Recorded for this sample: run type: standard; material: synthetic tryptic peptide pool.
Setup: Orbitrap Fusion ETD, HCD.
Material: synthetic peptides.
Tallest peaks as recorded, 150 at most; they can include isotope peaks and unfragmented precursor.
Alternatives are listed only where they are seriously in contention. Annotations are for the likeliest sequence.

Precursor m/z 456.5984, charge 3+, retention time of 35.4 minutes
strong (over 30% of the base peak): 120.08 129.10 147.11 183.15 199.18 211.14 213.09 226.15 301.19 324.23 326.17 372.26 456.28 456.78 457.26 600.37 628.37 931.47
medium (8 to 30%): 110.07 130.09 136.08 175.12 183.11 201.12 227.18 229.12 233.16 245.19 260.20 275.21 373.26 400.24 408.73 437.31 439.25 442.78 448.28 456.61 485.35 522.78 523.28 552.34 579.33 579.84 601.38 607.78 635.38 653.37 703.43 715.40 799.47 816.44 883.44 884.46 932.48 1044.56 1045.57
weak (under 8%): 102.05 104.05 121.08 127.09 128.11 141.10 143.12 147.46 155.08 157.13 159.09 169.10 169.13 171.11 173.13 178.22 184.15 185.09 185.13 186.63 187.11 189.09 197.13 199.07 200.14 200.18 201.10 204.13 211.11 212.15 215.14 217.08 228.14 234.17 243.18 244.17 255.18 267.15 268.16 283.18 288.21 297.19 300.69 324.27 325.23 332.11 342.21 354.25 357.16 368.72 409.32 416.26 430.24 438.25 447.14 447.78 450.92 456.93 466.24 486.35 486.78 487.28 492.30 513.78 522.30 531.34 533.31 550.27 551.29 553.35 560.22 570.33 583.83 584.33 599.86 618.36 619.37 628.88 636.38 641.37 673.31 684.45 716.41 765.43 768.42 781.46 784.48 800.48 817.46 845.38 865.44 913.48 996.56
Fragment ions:
ion	m/z
y1	147.11
y2	275.21
y3	372.26
y3 2+	186.63
y4	485.35
y4 2+	243.18
y5	600.37
y5 2+	300.69
y6	715.40
y7	816.44
y7 2+	408.73
y8	931.47
y8 2+	466.24
y9	1044.56
y9 2+	522.78
y10 2+	579.33
b2	211.14
b3	324.23
b4	437.31
b5	552.34
b7	768.42
b8	883.44
y1-H2O	129.10
y1-NH3	130.09
y3-H2O	354.25
y8-H2O	913.48
y9-H2O 2+	513.78
y10-H2O 2+	570.33
b6-H2O	635.38
b8-H2O	865.44
a2	183.15
a4	409.32
parent-NH3 3+	450.92
internal-DT-CO	189.09
internal-DT-H2O	199.07
internal-LI-CO	199.18
internal-LD-CO	201.12
internal-DT	217.08
internal-PK	226.15
internal-LI	227.18
internal-LD	229.12
internal-DLP	326.17
internal-DTD	332.11
internal-ILD	342.21
internal-DTDD	447.14
a2 isotope	184.15
internal-LI-CO isotope	200.18
b2 isotope	212.15
b3 isotope	325.23
y3 isotope	373.26
y4 isotope	486.35
y9 2+ isotope	523.28
b5 isotope	553.35
y10 2+ isotope	579.84
y5 isotope	601.38
b6-H2O isotope	636.38
b8 isotope	884.46
y8 isotope	932.48
y9 isotope	1045.57
Ranking: {"PLILDTDDLPKK": 0.99}
Chemical formula: C62H106N14O20
Error: +1.9 ppm
Explained intensity: 54%
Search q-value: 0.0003
Peptide ends: one end was not made by the enzyme